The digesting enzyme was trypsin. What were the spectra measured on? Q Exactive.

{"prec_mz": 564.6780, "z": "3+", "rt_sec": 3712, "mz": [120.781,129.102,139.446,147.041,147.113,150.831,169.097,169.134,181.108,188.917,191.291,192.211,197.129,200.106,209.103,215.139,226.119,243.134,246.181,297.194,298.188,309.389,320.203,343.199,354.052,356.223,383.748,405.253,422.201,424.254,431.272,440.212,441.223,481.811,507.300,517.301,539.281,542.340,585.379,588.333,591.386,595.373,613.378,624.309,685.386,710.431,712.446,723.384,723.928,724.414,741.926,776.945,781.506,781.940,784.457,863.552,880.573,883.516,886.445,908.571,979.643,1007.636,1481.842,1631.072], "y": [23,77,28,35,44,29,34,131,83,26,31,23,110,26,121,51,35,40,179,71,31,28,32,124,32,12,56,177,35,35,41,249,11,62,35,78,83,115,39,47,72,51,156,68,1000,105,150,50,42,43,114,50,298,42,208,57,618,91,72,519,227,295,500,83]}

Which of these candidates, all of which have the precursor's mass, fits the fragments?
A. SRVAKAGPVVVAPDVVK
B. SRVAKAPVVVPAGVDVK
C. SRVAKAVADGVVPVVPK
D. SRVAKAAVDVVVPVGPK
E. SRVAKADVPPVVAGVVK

It is B, SRVAKAPVVVPAGVDVK. b and y ions matched in the spectrum: 5 for A, 16 for B, 4 for C, 3 for D and 5 for E.

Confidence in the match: 0.99
Peak assignments:
147.113  y1
246.181  y2
181.108  y3^2+
517.301  y5
588.333  y6
685.386  y7
343.199  y7^2+
784.457  y8
883.516  y9
542.340  b5
613.378  b6
710.431  b7
405.253  b8^2+
908.571  b9
1007.636  b10
723.928  b15^2+
129.102  y1-18
595.373  b6-18
298.188  b6-18^2+
585.379  a6
880.573  a9
979.643  a10
169.097  internal AP
169.134  internal PV-28
197.129  internal PV
226.119  internal PAG
297.194  internal KAP
440.212  internal PAGVD
539.281  internal PAGVDV